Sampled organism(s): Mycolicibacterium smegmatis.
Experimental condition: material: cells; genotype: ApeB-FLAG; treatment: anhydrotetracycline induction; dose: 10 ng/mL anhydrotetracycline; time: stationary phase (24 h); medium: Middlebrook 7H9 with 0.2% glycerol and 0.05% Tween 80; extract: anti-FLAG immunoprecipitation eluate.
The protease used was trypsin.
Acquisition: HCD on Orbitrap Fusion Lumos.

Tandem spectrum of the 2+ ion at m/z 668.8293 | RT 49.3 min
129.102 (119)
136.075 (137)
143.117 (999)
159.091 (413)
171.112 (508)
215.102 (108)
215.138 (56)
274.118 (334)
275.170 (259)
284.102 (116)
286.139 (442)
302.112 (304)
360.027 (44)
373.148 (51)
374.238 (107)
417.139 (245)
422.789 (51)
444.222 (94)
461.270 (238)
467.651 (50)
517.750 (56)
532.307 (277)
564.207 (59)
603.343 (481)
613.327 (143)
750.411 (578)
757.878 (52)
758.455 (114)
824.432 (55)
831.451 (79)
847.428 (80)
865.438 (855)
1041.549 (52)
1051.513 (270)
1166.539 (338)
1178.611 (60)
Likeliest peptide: AVDWDFAASVGAK, probability 99%
Modified residues: none; Intensity explained: 86%; Bonds covered: 9 of 12; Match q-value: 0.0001; Protein: Hydrolase (MSMEG_6112, A0R595); Protein positions: 11-23; Order not fixed by the main ion series: A1-V2, G11-K13
Peak labels: y1-H2O at 129.102, a2 at 143.117, W immonium at 159.091, b2 at 171.112, int VD at 215.102, int DW-CO at 274.118, y3 at 275.170, b3 at 286.139, int DW at 302.112, y4 at 374.238, int DWD at 417.139, y5 at 461.270, y10-NH3++ at 517.750, y6 at 532.307, int DWDF at 564.207, y7 at 603.343, y8 at 750.411, y9-H2O at 847.428, y9 at 865.438, y10 at 1051.513, y11 at 1166.539